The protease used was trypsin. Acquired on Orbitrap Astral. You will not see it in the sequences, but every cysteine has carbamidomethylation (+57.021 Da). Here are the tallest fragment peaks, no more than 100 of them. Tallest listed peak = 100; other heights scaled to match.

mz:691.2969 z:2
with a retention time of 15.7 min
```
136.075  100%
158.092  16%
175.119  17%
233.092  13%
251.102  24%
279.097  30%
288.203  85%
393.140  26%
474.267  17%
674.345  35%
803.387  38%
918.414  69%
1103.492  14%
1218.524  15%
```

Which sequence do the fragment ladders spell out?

The precursor is at m/z 691.2969, its charge is 2+, and its neutral mass is 1380.579 Da.

y series, reading in from the C-terminus, initial value water plus a proton (19.018):
y1 175.119: +156.101 = R
y2 288.203: +113.084 = L/I
y(n) 474.267: +186.064 = maybe W, or A + D, or E + G; order not shown
y(n) 674.345: +200.078 = maybe A + E; order not shown
y(n) 803.387: +129.042 = E
y(n) 918.414: +115.027 = D
y(n) 1103.492: +185.078 = maybe A + N, or G + Q; order not shown
y(n) 1218.524: +115.032 = D
How far from the last y ion to MH+? 163.06 = Y

The b series goes from the N-terminus, and its starting value is a proton (1.007):
b2 279.097: +278.090 = maybe D + Y, or F + M, or M + M(+15.99); order not shown
b3 393.140: +114.043 = N

Given the precursor mass, the b ion at 393.140 and the y ion at 918.414 break bonds that are 71.04 apart: A

The steps fix YDNADE<200.078><186.064>LR, where a mass stands for residues that they leave open. L stands for leucine or isoleucine, which have the same mass.

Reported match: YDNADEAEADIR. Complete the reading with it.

200.078 = AE (calculated 200.080)
186.064 = AD (calculated 186.064)
Total: 1380.579 Da calculated, 1380.579 Da from the precursor.

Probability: 0.99
Peak identities:
immonium Y: 136.075
y1-NH3: 158.092
y1: 175.119
a2: 251.102
b2: 279.097
y2: 288.203
b3: 393.140
y4: 474.267
y6: 674.345
y7: 803.387
y8: 918.414
y10: 1103.492
y11: 1218.524